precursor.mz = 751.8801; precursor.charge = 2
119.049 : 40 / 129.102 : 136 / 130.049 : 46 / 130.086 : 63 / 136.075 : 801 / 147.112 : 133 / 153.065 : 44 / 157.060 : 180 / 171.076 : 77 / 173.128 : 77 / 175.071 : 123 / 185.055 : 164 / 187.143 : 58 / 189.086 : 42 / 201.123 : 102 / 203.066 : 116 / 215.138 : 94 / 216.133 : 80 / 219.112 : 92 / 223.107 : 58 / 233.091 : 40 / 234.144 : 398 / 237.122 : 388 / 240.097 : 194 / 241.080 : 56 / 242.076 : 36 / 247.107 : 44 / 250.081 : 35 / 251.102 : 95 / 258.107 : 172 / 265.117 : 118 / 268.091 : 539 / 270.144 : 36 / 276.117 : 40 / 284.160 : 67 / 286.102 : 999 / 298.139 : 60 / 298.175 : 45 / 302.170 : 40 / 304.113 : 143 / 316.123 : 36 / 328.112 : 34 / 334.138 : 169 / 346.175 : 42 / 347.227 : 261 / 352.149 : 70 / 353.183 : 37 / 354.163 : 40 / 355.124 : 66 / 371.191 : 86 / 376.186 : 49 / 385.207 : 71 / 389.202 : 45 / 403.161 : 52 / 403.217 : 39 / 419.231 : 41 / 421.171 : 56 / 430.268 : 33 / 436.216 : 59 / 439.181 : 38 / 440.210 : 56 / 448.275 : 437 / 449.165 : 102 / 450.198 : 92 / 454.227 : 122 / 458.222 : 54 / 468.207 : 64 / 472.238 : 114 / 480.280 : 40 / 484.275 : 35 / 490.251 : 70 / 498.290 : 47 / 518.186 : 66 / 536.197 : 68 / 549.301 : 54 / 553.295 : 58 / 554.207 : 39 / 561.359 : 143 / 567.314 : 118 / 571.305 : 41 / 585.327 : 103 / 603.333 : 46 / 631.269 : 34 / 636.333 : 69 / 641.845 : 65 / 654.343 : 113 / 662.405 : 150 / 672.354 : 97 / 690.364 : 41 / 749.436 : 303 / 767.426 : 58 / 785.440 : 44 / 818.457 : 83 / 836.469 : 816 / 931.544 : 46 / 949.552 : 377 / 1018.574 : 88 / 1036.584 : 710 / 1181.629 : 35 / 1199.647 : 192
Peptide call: DSTYSLSSTLTLSK
Est. probability: 0.99
Formula: C64H107N15O26
Calculated mass: 1501.7512 Da
Mass error: -3.7 ppm
Intensity explained: 69%
Backbone bonds with an ion: 12 of 13
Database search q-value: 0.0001
Fragment ions:
  147.112 y1
  234.144 y2
  347.227 y3
  448.275 y4
  561.359 y5
  662.405 y6
  749.436 y7
  836.469 y8
  949.552 y9
  1036.584 y10
  1199.647 y11
  203.066 b2
  304.113 b3
  554.207 b5
  129.102 y1-H2O
  130.086 y1-NH3
  216.133 y2-H2O
  430.268 y4-H2O
  818.457 y8-H2O
  931.544 y9-H2O
  1018.574 y10-H2O
  1181.629 y11-H2O
  641.845 y12-H2O 2+
  185.055 b2-H2O
  286.102 b3-H2O
  449.165 b4-H2O
  536.197 b5-H2O
  175.071 a2
  276.117 a3
  171.076 internal ST-H2O
  173.128 internal SL-CO
  187.143 internal TL-CO
  189.086 internal ST
  201.123 internal SL
  215.138 internal TL
  223.107 internal YS-CO
  233.091 internal YS-H2O
  237.122 internal TY-CO
  247.107 internal TY-H2O
  251.102 internal YS
  265.117 internal TY
  284.160 internal STL-H2O
  302.170 internal STL
  334.138 internal STY-H2O
  352.149 internal STY
  389.202 internal LSST
  403.217 internal STLT
  439.181 internal STYS
  136.075 imm. Y

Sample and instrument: The study's record names Mycobacterium tuberculosis and Homo sapiens. Experimental condition: extract: FASP tryptic digest. The protein sample was treated with trypsin for digestion. Instrument: Q Exactive; fragmentation: HCD.